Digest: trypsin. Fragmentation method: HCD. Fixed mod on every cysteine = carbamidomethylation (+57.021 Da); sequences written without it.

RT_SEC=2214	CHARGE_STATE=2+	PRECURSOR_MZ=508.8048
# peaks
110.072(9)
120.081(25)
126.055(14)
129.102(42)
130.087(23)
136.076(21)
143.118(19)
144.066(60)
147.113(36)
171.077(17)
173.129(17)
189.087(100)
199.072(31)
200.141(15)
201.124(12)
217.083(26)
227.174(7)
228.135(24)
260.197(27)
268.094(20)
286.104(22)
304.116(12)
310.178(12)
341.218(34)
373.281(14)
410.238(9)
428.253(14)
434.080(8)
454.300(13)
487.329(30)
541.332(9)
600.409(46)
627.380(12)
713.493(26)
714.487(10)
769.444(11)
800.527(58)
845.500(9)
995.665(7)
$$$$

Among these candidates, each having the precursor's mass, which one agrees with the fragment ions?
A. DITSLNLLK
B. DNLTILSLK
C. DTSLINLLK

C, DTSLINLLK. Matched b and y ion counts: 5 for A, 2 for B and 9 for C.

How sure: almost certain
Explained peaks: y(1) 147.11, y(2) 260.20, y(3) 373.28, y(4) 487.33, y(5) 600.41, y(6) 713.49, y(7) 800.53, b(2) 217.08, b(3) 304.12, y(1)-H2O 129.10, y(1)-NH3 130.09, b(2)-H2O 199.07, b(3)-H2O 286.10, a(2) 189.09, internal-SL-CO 173.13, internal-IN-CO 200.14, internal-SL 201.12, internal-LI 227.17, internal-IN 228.14, internal-LIN 341.22, internal-SLIN 428.25, internal-LINL 454.30